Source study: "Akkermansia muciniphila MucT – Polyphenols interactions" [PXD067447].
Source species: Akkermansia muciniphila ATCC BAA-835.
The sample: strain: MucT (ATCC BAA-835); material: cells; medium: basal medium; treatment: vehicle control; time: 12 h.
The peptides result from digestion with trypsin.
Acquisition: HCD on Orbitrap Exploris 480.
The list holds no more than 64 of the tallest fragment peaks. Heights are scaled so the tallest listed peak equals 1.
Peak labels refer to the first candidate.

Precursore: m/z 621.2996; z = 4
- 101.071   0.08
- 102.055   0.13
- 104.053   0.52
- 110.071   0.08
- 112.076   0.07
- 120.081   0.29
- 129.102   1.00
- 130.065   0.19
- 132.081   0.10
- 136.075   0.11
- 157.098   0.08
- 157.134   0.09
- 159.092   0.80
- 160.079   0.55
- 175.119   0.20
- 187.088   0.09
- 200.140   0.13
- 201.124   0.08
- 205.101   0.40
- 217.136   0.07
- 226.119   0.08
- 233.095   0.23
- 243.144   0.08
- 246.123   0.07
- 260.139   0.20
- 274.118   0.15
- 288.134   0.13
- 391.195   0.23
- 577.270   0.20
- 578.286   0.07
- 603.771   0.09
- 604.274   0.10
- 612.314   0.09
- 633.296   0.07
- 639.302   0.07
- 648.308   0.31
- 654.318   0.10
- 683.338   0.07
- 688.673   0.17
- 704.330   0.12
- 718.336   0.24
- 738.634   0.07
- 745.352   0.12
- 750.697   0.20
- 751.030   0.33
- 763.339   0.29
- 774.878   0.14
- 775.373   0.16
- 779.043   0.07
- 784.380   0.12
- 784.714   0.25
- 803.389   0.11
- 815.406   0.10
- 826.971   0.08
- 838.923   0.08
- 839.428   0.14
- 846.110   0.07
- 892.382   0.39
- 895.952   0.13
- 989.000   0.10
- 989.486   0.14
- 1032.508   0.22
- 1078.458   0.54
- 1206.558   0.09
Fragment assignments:
175.119 y1
391.195 y3
577.270 y4
648.308 y5
763.339 y6
892.382 y7
1078.458 y8
1206.558 y9
603.771 y9^2+
639.302 y10^2+
718.336 y12^2+
774.878 y13^2+
838.923 y14^2+
895.952 y15^2+
989.000 y16^2+
1032.508 y17^2+
688.673 y17^3+
750.697 y18^3+
784.380 y19^3+
233.095 b2
205.101 a2
200.140 int AK
201.124 int LS
243.144 int NK
246.123 int WS-28
260.139 int TW-28
274.118 int WS
288.134 int TW
102.055 imm. E
104.053 imm. M
159.092 imm. W
604.274 y9^2+ iso1
751.030 y18^3+ iso1
775.373 y13^2+ iso1
784.714 y19^3+ iso1
839.428 y14^2+ iso1
Candidates, best first:
1. MTWSWNKLSAAKWEDAWSER, almost certain
Modifications: none
Chemical formula: C113H160N30O32S
Monoisotopic mass: 2481.1536 Da
Precursor error: +6.3 ppm
Bond coverage: 17 of 19
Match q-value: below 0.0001
Protein: Ribosomal L11 methyltransferase (Amuc_1619, B2ULZ5)
Residues: 1-20
Species: Akkermansia muciniphila
Residues whose order the peaks leave open: S9-A10, S18-E19